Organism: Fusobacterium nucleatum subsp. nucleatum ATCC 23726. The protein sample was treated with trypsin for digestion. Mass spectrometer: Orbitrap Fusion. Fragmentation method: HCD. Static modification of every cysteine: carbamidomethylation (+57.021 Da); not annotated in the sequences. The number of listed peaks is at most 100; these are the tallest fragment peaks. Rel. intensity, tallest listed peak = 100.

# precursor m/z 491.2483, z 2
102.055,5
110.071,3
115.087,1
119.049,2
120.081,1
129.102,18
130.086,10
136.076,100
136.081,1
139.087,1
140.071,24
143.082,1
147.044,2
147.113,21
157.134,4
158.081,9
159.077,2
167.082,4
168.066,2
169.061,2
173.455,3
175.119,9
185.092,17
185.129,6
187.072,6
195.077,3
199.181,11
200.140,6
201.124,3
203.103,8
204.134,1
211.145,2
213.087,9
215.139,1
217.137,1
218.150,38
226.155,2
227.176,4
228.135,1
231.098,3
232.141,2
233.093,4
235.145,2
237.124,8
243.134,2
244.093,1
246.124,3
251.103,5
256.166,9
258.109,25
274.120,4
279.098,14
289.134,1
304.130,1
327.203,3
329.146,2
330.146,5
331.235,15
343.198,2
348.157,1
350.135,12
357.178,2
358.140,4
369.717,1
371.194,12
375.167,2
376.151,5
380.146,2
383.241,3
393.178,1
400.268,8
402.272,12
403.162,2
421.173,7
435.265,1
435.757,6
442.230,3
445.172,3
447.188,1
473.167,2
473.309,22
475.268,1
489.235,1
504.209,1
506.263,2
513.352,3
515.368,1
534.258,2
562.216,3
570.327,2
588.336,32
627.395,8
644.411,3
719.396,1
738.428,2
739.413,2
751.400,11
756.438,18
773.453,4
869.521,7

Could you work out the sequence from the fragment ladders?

The precursor's neutral mass is 980.482 Da, given m/z 491.2483 and charge 2+.

y fragments, read from the C-terminus, starting with one water and one proton (19.018):
y1 147.113: +128.095 = K
y2 218.150: +71.037 = A
y3 331.235: +113.085 = L/I
y4 402.272: +71.037 = A
y5 473.309: +71.037 = A
y6 588.336: +115.027 = D
y7 751.400: +163.064 = Y
What is left from the last y ion to MH+: 230.09 = tentatively E + T, or M + V, order unknown

These singly charged ions give only part of the sequence: [230.09 Da]YDAALAK. Leu and Ile weigh the same, so both are written L.

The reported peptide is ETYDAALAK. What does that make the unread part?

The gap of 230.09 is ET, calculated 230.090.
Its calculated mass is 980.481 Da, and the precursor gives 980.482.

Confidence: 0.99
Marked peaks:
- y1, 147.113
- y2, 218.150
- y3, 331.235
- y4, 402.272
- y5, 473.309
- y6, 588.336
- y7, 751.400
- b2, 231.098
- y1-H2O, 129.102
- y1-NH3, 130.086
- y2-H2O, 200.140
- y2-NH3, 201.124
- y6-H2O, 570.327
- b2-H2O, 213.087
- b3-H2O, 376.151
- b5-H2O, 562.216
- a1, 102.055
- a2, 203.103
- int. AA-CO, 115.087
- int. AA, 143.082
- int. AL-CO, 157.134
- int. DA-CO, 159.077
- int. AL, 185.129
- int. DA, 187.072
- int. YD-CO, 251.103
- int. AAL, 256.166
- int. DAA, 258.109
- int. YD, 279.098
- int. AALA, 327.203
- int. YDA, 350.135
- int. DAAL, 371.194
- int. TYD, 380.146
- int. YDAA, 421.173
- Y immonium, 136.076